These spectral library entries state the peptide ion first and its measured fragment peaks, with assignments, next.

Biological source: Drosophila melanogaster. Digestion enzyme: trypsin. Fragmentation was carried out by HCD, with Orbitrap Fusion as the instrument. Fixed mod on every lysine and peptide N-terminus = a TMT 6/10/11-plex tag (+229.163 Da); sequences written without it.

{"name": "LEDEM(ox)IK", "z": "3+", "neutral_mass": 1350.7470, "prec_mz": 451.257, "ions": [[141.102,11],[157.133,14],[167.081,26],[169.133,27],[176.159,17],[188.159,18],[195.076,49],[213.087,66],[227.066,11,"int(ED-H2O)"],[230.170,366,"intact tag"],[233.131,27],[245.076,24,"int(ED)"],[248.180,32],[259.074,25,"int(EM(ox)-H2O)"],[277.085,16,"int(EM(ox))"],[280.165,28],[286.702,38],[310.103,36],[315.259,89,"a1+"],[331.254,37],[343.254,202,"b1+"],[359.249,30,"y1-NH3+"],[368.197,21],[375.271,18],[376.275,999,"y1+"],[382.194,18],[386.259,58],[391.199,35],[400.204,18],[416.234,17],[423.919,17],[424.739,16],[429.923,47,"prec-CH4SO+++"],[433.744,37],[442.749,79],[444.301,57,"a2+"],[471.349,68,"y2-H2O+"],[472.296,227,"b2+"],[475.343,19],[489.324,32],[489.359,450,"y2+"],[499.343,184],[515.338,75],[529.318,12],[569.312,70,"b3-H2O+"],[572.396,47,"y3-CH4SO+"],[586.317,15],[587.323,960,"b3+"],[630.365,15],[636.394,12,"y3+"],[643.360,22],[680.345,16],[683.429,13],[688.371,211,"a4+"],[698.355,83,"b4-H2O+"],[716.366,541,"b4+"],[753.397,24],[771.408,17],[799.403,46,"b5-CH4SO+"],[863.401,32,"b5+"]]}
Probability: 98%

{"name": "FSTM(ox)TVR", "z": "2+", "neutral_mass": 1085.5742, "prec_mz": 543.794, "ions": [[142.098,11],[158.093,39,"y1-NH3+"],[173.129,16],[175.119,184,"y1+"],[188.160,13],[201.123,12],[230.170,133,"intact tag"],[257.161,34,"y2-NH3+"],[274.187,53,"y2+"],[315.676,14],[347.675,14],[349.244,184,"a1+"],[358.208,25,"y3-NH3+"],[366.200,15],[375.206,11],[375.235,22,"y3+"],[376.276,23],[377.239,56,"b1+"],[383.204,41],[401.737,12],[420.281,36],[432.257,194],[436.276,12,"a2+"],[458.272,12,"y4-CH4SO+"],[464.239,12],[464.271,34,"b2+"],[481.297,36],[489.782,92],[502.790,30],[511.295,13],[511.795,999,"prec-CH4SO++"],[516.277,42],[521.292,10],[536.283,41],[537.324,51,"a3+"],[541.273,11],[547.308,27,"b3-H2O+"],[559.320,16,"y5-CH4SO+"],[562.340,12],[565.319,71,"b3+"],[595.279,16],[630.348,12],[646.353,61,"y6-CH4SO+"],[648.356,86,"b4-CH4SO+"],[705.379,30],[712.354,26,"b4+"],[721.409,25],[731.394,43],[749.404,114,"b5-CH4SO+"],[793.422,49],[813.403,21,"b5+"],[820.478,16],[821.432,14],[823.439,14],[830.462,10],[847.436,11],[848.472,18,"b6-CH4SO+"],[850.440,12],[864.459,94],[865.458,181],[867.465,154],[929.457,11]]}
Probability: 99%

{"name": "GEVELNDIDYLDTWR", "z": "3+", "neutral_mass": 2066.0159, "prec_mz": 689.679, "ions": [[136.076,155,"imm Y"],[158.092,32,"y1-NH3+"],[159.092,62,"imm W"],[175.119,146,"y1+"],[197.128,46],[201.123,85,"int(EV-CO)"],[202.082,26,"int(ND-CO)"],[213.051,19],[225.123,19],[228.134,48,"int(LN)"],[229.118,49,"int(EV)"],[230.077,92,"int(ND)"],[230.170,81,"intact tag"],[249.160,28],[251.102,80,"int(DY-CO)"],[260.139,30,"int(TW-CO)"],[279.097,47,"int(DY)"],[287.191,29,"b1+"],[288.134,32,"int(TW)"],[298.140,34],[326.134,46],[327.146,18],[343.161,76,"int(LND)"],[344.146,22,"int(DID)"],[344.172,68,"y2-NH3+"],[361.198,58,"y2+"],[376.275,33],[388.239,53,"a2+"],[392.181,34,"int(IDY)"],[411.223,22],[416.234,293,"b2+"],[418.219,32],[445.219,31,"y3-NH3+"],[462.246,336,"y3+"],[487.308,104,"a3+"],[489.359,21],[493.753,39],[507.208,19,"int(DIDY)"],[515.302,377,"b3+"],[560.245,28,"y4-NH3+"],[577.273,216,"y4+"],[600.356,19],[616.350,156,"a4+"],[626.335,26,"b4-H2O+"],[644.345,999,"b4+"],[711.424,19],[729.435,54,"a5+"],[739.419,23,"b5-H2O+"],[757.429,258,"b5+"],[853.420,284,"y6+"],[871.472,71,"b6+"],[914.515,19],[950.436,22,"y7-H2O+"],[951.431,24],[968.447,398,"y7+"],[986.499,386,"b7+"],[1081.531,57,"y8+"],[1082.534,64,"y8+ M+1"],[1196.555,31,"y9+"],[1197.562,46],[1198.581,25],[1214.610,52,"b9+"],[1215.613,53,"b9+ M+1"],[1311.604,20]]}
Probability: 99%

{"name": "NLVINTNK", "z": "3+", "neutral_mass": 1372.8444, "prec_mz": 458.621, "ions": [[143.081,12],[153.066,11],[157.125,64],[170.092,14],[171.076,25],[176.159,15],[181.060,11],[183.113,12],[188.103,22,"int(NT-CO)"],[188.159,16],[193.141,15],[198.087,25,"int(NT-H2O)"],[199.071,14],[216.097,34,"int(NT)"],[216.144,15],[228.134,32,"int(IN)"],[229.166,11],[230.170,483,"intact tag"],[248.180,20],[264.688,20],[292.665,14],[313.243,69],[316.217,55,"a1+"],[321.691,56],[330.269,43],[331.253,11],[343.208,12],[344.212,607,"b1+"],[344.694,15,"y4-NH3++"],[376.275,372,"y1+"],[386.259,28],[429.301,368,"a2+"],[456.265,16],[456.294,24],[456.312,26],[472.307,10,"y2-H2O+"],[473.291,97,"y2-NH3+"],[490.317,366,"y2+"],[501.286,12],[511.343,12],[516.297,26],[528.370,155,"a3+"],[539.338,12,"b3-NH3+"],[555.362,17],[556.364,999,"b3+"],[573.355,31,"y3-H2O+"],[574.337,14,"y3-NH3+"],[591.365,218,"y3+"],[601.349,42],[641.453,21,"a4+"],[642.376,19],[669.448,191,"b4+"],[670.371,25],[671.352,25],[686.475,15],[687.398,83,"y4-H2O+"],[688.380,128,"y4-NH3+"],[705.408,154,"y4+"],[716.376,25],[783.491,74,"b5+"],[800.482,15,"y5-H2O+"],[801.464,38,"y5-NH3+"],[818.492,24,"y5+"],[823.522,11]]}
Probability: 99%

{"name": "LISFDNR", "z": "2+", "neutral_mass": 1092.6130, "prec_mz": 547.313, "ions": [[120.081,75,"imm F"],[157.072,20],[158.092,50,"y1-NH3+"],[173.149,15],[175.119,174,"y1+"],[186.153,20],[188.159,21],[207.113,19,"int(SF-CO)"],[221.095,32],[230.170,378,"intact tag"],[235.107,15,"int(SF)"],[238.082,31],[239.106,38],[254.124,23],[255.108,64],[263.102,15,"int(FD)"],[271.151,15,"y2-H2O+"],[272.135,259,"y2-NH3+"],[289.161,999,"y2+"],[315.259,140,"a1+"],[343.254,307,"b1+"],[347.193,17],[350.134,19,"int(SFD)"],[356.199,64],[358.228,41],[361.210,17],[370.135,34],[376.275,52],[387.162,26,"y3-NH3+"],[404.188,15,"y3+"],[428.343,42,"a2+"],[456.338,188,"b2+"],[457.297,62],[491.302,14],[515.375,16,"a3+"],[525.360,44,"b3-H2O+"],[538.309,18,"prec-H2O++"],[538.800,39,"prec-NH3++"],[543.370,190,"b3+"],[551.257,15,"y4+"],[604.366,59],[607.356,17],[621.262,17,"y5-NH3+"],[638.289,68,"y5+"],[662.444,40,"a4+"],[672.428,29,"b4-H2O+"],[690.438,55,"b4+"],[707.465,15],[711.391,33],[733.481,38],[751.373,107,"y6+"],[805.466,462,"b5+"],[831.493,14],[864.458,51],[918.470,17],[919.509,22,"b6+"],[920.492,16],[921.477,34],[924.503,14],[934.567,15],[935.495,73],[935.566,28],[936.495,129],[938.502,225]]}
Probability: 99%

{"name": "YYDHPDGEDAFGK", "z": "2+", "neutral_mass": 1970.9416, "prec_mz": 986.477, "ions": [[173.149,16],[175.156,12],[176.159,23],[186.153,19],[188.159,24],[213.087,12,"int(PD)"],[229.166,13],[230.170,423,"intact tag"],[234.135,12],[235.119,31,"int(HP)"],[253.093,19,"int(DH)"],[332.135,24],[365.238,103,"a1+"],[376.275,82,"y1+"],[393.233,220,"b1+"],[399.150,25,"int(PDGE)"],[416.155,27,"int(YDH)"],[433.296,183,"y2+"],[468.172,15],[496.166,15],[514.177,38,"int(PDGED)"],[528.301,55,"a2+"],[556.296,113,"b2+"],[573.323,44],[580.365,114,"y3+"],[585.214,18,"int(PDGEDA)"],[599.338,58],[633.225,13],[642.314,13,"y10-H2O++"],[651.231,14],[651.402,278,"y4+"],[661.279,19,"b9++"],[670.319,27],[671.323,999,"b3+"],[704.289,16],[732.283,11],[766.429,80,"y5+"],[780.387,162,"a4+"],[790.368,16,"y12++"],[797.375,12],[808.382,237,"b4+"],[895.471,20,"y6+"],[934.482,12,"y7-H2O+"],[935.409,15],[952.492,258,"y7+"],[977.471,18,"prec-H2O++"],[1006.445,16],[1007.446,28],[1009.453,33],[1020.461,109,"b6+"],[1050.493,28,"y8-NH3+"],[1067.519,76,"y8+"],[1077.488,12,"b7+"],[1144.504,13],[1146.570,22,"y9-H2O+"],[1164.571,348,"y9+"],[1206.525,18,"b8+"],[1283.620,24,"y10-H2O+"],[1301.630,83,"y10+"],[1321.552,66,"b9+"],[1392.586,14,"b10+"],[1416.657,16,"y11+"],[1579.722,13,"y12+"],[1814.820,32]]}
Probability: 99%